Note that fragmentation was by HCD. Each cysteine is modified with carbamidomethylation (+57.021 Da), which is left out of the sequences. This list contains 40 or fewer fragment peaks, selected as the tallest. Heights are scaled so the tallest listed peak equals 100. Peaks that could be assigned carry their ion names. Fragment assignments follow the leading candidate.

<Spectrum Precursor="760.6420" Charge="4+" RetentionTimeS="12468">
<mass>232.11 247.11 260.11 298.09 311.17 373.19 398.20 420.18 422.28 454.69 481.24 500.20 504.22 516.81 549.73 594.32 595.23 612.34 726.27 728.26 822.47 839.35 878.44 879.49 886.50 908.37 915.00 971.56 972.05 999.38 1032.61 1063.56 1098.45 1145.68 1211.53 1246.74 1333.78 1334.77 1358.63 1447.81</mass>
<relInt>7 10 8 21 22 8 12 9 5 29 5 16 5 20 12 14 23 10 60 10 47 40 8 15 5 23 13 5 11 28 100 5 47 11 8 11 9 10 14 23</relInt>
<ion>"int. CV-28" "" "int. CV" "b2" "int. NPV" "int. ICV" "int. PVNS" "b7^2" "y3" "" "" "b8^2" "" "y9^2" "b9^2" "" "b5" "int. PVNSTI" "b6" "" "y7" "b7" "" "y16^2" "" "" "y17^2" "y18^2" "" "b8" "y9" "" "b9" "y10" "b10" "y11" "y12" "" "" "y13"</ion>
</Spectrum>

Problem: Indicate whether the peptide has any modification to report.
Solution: No modifications to list.

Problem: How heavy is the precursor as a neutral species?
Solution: Taking the proton mass 1.00728 off the m/z and then multiplying by 4 gives 3038.539 Da.

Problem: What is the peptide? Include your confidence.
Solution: HCPEAMICVIANPVNSTIPITAEVFKK - 99%